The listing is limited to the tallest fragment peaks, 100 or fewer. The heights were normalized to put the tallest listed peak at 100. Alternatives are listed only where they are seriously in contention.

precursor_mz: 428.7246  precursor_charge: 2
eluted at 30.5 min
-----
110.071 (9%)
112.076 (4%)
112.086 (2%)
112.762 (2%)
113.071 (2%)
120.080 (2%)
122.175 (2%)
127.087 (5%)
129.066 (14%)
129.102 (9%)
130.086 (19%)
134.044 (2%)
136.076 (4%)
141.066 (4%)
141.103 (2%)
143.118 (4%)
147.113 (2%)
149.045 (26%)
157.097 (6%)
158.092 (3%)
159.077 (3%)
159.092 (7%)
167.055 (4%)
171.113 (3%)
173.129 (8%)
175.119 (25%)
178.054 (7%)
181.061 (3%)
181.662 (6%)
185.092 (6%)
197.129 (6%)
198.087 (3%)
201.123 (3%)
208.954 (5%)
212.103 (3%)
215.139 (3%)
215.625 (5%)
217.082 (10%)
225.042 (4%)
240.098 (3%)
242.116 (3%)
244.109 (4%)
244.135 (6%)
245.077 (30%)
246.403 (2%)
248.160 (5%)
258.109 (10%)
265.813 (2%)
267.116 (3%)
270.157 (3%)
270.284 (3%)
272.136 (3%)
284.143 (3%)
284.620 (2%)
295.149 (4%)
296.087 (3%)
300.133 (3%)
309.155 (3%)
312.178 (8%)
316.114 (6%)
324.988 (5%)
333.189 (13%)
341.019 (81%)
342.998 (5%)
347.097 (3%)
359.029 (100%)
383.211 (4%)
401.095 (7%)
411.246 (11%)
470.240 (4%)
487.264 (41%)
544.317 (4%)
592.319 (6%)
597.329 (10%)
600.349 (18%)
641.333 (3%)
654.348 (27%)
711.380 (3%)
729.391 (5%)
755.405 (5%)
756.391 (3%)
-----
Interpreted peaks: 175.119 is y1 +R, 312.178 is y2 +H, 411.246 is y3 +V, 597.329 is y4 +W, 654.348 is y5 +G, 158.092 is y1-NH3, 295.149 is y2-NH3, 185.092 is b2-H2O, 242.116 is b3-H2O, 110.071 is imm(H), 112.086 is imm(R-NH3), 159.092 is imm(W)
Top candidate: TTGWVHR
Est. probability: 99%
Mods: none | Calculated mass: 855.4351 Da | Precursor error: -0.6 ppm | Backbone bonds with an ion: 5 of 6 | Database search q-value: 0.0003 | Residues whose order the peaks leave open: none

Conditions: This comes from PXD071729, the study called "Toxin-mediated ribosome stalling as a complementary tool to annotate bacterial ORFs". The biological source of the sample is Mycobacterium tuberculosis H37Rv. Protein digestion was performed with trypsin. Tandem mass spectra were obtained on Orbitrap Eclipse.